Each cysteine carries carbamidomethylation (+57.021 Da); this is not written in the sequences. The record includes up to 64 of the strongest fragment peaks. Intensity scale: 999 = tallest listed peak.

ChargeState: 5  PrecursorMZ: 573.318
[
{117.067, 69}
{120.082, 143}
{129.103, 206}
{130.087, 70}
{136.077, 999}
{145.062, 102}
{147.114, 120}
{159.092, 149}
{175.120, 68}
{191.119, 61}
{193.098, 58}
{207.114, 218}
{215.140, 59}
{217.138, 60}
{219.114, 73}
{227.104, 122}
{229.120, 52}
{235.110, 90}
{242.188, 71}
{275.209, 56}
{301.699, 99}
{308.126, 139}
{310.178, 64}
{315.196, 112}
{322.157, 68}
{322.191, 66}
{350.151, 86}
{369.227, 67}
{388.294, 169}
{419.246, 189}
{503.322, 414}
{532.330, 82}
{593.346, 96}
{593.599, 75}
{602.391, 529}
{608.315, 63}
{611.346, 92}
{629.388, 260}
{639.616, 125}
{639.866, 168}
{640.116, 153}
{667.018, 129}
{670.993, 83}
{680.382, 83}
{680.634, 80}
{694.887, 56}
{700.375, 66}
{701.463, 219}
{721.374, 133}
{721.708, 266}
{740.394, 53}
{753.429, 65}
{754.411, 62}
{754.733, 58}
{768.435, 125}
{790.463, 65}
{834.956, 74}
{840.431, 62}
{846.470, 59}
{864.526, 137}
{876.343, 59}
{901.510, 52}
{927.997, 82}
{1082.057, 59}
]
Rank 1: SGYWASHLAGRKYHISALYVVDLKK (very likely)
Modified residues: none
Chemical formula: C134H204N36O34
Calculated monoisotopic mass: 2861.5341 Da
Organism: Homo sapiens
Order taken from the database: S1-G2, A5-L18
Peak labels:
[
{117.067, 69} <a2>
{120.082, 143} <n/a>
{129.103, 206} <y1-H2O>
{130.087, 70} <y1-NH3>
{136.077, 999} <Y immonium>
{145.062, 102} <b2>
{147.114, 120} <y1>
{159.092, 149} <W immonium>
{175.120, 68} <n/a>
{191.119, 61} <n/a>
{193.098, 58} <n/a>
{207.114, 218} <n/a>
{215.140, 59} <n/a>
{217.138, 60} <n/a>
{219.114, 73} <n/a>
{227.104, 122} <n/a>
{229.120, 52} <internal DL>
{235.110, 90} <n/a>
{242.188, 71} <internal LK>
{275.209, 56} <y2>
{301.699, 99} <y5++>
{308.126, 139} <b3>
{310.178, 64} <n/a>
{315.196, 112} <n/a>
{322.157, 68} <internal YW-CO>
{322.191, 66} <internal HLA>
{350.151, 86} <internal YW>
{369.227, 67} <n/a>
{388.294, 169} <y3>
{419.246, 189} <n/a>
{503.322, 414} <y4>
{532.330, 82} <n/a>
{593.346, 96} <n/a>
{593.599, 75} <n/a>
{602.391, 529} <y5>
{608.315, 63} <n/a>
{611.346, 92} <n/a>
{629.388, 260} <n/a>
{639.616, 125} <n/a>
{639.866, 168} <n/a>
{640.116, 153} <n/a>
{667.018, 129} <b18+++>
{670.993, 83} <n/a>
{680.382, 83} <n/a>
{680.634, 80} <n/a>
{694.887, 56} <n/a>
{700.375, 66} <n/a>
{701.463, 219} <y6>
{721.374, 133} <b19+++>
{721.708, 266} <b19+++ M+1>
{740.394, 53} <n/a>
{753.429, 65} <n/a>
{754.411, 62} <n/a>
{754.733, 58} <n/a>
{768.435, 125} <n/a>
{790.463, 65} <y21+++>
{834.956, 74} <n/a>
{840.431, 62} <n/a>
{846.470, 59} <n/a>
{864.526, 137} <y7>
{876.343, 59} <n/a>
{901.510, 52} <n/a>
{927.997, 82} <n/a>
{1082.057, 59} <n/a>
]

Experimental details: Source organism: Homo sapiens. Digested with trypsin. Dissociation method: HCD.